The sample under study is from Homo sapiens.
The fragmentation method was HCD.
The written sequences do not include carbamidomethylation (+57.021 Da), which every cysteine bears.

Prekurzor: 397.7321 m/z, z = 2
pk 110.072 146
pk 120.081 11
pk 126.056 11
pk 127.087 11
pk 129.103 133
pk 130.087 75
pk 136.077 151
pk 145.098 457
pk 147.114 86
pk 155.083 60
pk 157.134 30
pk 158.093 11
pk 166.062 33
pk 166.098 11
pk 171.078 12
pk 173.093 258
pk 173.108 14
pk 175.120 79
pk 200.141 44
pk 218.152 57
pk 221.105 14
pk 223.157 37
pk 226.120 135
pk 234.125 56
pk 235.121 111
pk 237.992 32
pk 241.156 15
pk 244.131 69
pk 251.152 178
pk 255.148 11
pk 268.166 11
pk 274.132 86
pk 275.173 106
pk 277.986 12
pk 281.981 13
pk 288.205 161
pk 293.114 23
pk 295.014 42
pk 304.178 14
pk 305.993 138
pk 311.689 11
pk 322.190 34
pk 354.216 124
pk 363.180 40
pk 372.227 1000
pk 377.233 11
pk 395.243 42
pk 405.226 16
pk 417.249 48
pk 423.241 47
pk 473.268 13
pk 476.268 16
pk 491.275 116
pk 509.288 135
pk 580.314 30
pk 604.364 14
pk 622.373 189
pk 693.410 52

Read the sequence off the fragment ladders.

From precursor m/z 397.7321 and charge 2+, the neutral mass comes to 793.450 Da.

y ladder from the C-terminus, baseline water + proton = 19.018:
y1 147.114: +128.096 = K
y2 218.152: +71.038 = A
y3 275.173: +57.021 = G
y4 372.227: +97.054 = P
y5 509.288: +137.061 = H
y6 622.373: +113.085 = L/I
y7 693.410: +71.037 = A
How far from the last y ion to MH+? 101.05 = T

Starting from a proton (1.007), the b series reads from the N-terminus:
b2 173.093: +172.086 = perhaps A + T (order unknown)
b4 423.241: +250.148 = perhaps H + L/I (order unknown)

The spectrum matches TALHPGAK, whose calculated mass is 793.445 Da. The steps do not tell L from I, so the letters chosen there are not shown by the ladders.

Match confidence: confident, 99%
Peak identities:
147.114  y1
218.152  y2
275.173  y3
372.227  y4
509.288  y5
255.148  y5(2+)
622.373  y6
311.689  y6(2+)
693.410  y7
173.093  b2
423.241  b4
129.103  y1-18
130.087  y1-17
200.141  y2-18
354.216  y4-18
155.083  b2-18
268.166  b3-18
405.226  b4-18
145.098  a2
395.243  a4
223.157  int(LH-28)
226.120  int(PGA)
235.121  int(HP)
251.152  int(LH)
322.190  int(ALH)
363.180  int(HPGA)
110.072  imm H